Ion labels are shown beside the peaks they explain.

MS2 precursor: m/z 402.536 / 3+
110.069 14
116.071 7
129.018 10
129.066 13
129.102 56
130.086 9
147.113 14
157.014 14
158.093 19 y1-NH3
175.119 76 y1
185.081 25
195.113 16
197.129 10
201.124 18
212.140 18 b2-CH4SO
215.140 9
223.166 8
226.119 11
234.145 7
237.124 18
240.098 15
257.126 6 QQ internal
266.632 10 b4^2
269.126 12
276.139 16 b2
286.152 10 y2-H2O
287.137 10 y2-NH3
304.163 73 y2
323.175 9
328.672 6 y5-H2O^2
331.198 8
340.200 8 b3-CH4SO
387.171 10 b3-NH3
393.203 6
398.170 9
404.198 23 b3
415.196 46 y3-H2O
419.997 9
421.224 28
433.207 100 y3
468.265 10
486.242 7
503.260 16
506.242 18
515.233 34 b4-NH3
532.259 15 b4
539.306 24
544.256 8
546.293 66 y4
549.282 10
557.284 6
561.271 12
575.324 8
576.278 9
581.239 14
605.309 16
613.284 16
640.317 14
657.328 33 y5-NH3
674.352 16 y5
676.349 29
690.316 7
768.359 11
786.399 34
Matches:
  KM[Oxidation]QQQLEER, 99%
Modifications: oxidation on M2
Theoretical neutral mass: 1204.5870 Da
Matched intensity: 49%
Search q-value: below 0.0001

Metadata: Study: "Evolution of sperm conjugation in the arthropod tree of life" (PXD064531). Sample conditions: organism: Cuerna striata; material: spermatostyles (pooled from several males); extract: SDS-PAGE gel slice, in-gel tryptic digest; fraction: gel slice 3. Protease: trypsin. The experiment used Orbitrap Fusion Lumos as its mass spectrometer.